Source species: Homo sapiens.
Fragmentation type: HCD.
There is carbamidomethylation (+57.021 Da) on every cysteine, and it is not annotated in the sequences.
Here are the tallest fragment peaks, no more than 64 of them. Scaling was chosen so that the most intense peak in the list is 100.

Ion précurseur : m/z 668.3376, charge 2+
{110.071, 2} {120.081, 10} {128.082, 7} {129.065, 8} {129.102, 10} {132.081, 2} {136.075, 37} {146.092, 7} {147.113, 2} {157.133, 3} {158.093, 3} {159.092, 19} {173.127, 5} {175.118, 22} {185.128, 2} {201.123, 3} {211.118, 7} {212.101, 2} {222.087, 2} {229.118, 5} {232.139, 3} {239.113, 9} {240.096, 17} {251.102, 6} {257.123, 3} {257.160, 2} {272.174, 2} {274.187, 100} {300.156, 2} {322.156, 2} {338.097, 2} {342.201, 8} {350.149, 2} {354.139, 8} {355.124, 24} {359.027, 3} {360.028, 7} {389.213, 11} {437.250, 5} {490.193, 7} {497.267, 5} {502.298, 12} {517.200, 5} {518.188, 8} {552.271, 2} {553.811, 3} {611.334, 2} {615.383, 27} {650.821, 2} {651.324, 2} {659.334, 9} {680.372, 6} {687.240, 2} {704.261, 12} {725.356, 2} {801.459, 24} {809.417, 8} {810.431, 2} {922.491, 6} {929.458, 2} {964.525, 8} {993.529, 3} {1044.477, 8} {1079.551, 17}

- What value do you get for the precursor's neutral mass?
  With 1.00728 as the proton mass, (m/z − 1.00728) × 2 = 1334.661 Da.

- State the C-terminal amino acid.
  R, that is, arginine.

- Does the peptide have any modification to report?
  No reportable modification.

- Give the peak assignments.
  175.12 is y1, 274.19 is y2, 389.21 is y3, 502.30 is y4, 615.38 is y5, 801.46 is y6, 964.53 is y7, 1079.55 is y8, 257.12 is b2, 158.09 is y1-NH3, 257.16 is y2-NH3, 239.11 is b2-H2O, 240.10 is b2-NH3, 354.14 is b3-H2O, 355.12 is b3-NH3, 517.20 is b4-H2O, 518.19 is b4-NH3, 704.26 is b5-NH3, 929.46 is b7-H2O, 1044.48 is b8-H2O, 659.33 is parent-H2O++, 201.12 is int(ID-CO), 229.12 is int(ID), 322.16 is int(YW-CO), 342.20 is int(LID), 350.15 is int(YW), 136.08 is imm Y, 159.09 is imm W

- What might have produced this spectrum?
  QQDYWLIDVR
Reliability: 0.99
Close rivals: -